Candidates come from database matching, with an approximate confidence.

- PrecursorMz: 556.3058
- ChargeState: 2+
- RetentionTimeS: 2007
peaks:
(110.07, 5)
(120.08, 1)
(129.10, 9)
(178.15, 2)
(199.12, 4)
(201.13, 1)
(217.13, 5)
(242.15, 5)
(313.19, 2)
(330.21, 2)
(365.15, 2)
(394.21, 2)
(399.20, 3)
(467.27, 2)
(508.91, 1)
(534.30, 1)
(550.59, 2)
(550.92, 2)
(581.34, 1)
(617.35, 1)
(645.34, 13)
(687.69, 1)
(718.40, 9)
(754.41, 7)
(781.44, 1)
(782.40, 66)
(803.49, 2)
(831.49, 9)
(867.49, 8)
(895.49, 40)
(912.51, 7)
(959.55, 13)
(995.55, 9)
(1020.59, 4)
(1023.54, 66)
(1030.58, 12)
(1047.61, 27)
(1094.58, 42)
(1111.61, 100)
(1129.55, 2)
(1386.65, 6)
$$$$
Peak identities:
1111.61 parent
782.40 b6
1023.54 b8
895.49 b7
645.34 b5
959.55 b8-CH4SO
995.55 a8
718.40 b6-CH4SO
831.49 b7-CH4SO
867.49 a7
754.41 a6
217.13 y2
110.07 H immonium
242.15 int IQ
199.12 y2-H2O
467.27 y4
330.21 y3
313.19 y3-NH3
581.34 b5-CH4SO
617.35 a5
Shortlist:
1. M(+15.99)REIVHIQA-(-0.98) (50%)
2. M(+15.99)REIVHLQA-(-0.98) (50%)
Measured neutral mass: 1110.597 Da

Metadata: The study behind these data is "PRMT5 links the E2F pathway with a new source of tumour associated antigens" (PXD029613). Sample species: Homo sapiens. Experimental condition: strain: HCT116; material: colon cancer cells. Enzyme: none (no digestion step). Acquisition was done on Orbitrap Fusion Lumos.